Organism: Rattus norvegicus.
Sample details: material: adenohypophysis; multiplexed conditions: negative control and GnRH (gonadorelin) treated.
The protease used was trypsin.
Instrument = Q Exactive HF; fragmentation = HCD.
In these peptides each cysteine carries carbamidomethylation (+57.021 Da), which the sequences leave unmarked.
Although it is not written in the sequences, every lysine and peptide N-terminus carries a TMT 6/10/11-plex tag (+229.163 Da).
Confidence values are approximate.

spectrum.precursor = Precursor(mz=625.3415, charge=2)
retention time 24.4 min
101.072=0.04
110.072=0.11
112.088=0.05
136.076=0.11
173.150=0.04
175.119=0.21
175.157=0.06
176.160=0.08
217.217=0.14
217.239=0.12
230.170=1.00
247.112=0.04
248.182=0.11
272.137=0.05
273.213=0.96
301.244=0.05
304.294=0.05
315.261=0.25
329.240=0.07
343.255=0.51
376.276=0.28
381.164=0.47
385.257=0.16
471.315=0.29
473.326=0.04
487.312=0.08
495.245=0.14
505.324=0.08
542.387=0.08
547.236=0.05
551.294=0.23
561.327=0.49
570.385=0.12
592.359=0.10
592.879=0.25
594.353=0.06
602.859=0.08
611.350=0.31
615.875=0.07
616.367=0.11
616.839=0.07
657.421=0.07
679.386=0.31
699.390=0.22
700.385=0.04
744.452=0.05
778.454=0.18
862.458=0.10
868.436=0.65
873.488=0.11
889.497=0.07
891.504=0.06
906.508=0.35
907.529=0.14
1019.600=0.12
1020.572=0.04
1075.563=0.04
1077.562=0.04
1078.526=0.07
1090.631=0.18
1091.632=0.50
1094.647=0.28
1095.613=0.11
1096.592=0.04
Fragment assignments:
  175.119 y1 +R
  551.294 y4 +YVN
  343.255 b1 +L
  487.312 b3 +GS
  699.390 b5 +PD
  862.458 b6 +Y
  1075.563 b8 +VN
  272.137 y2-NH3
  315.261 a1
  112.088 R-NH3 immonium
  136.076 Y immonium
  230.170 intact tag
Assignment: LGSPDYVNR
Match confidence: 95%
Precursor mass error: +1.5 ppm
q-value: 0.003
Taxon: Rattus norvegicus
Observed mass: 1248.668 Da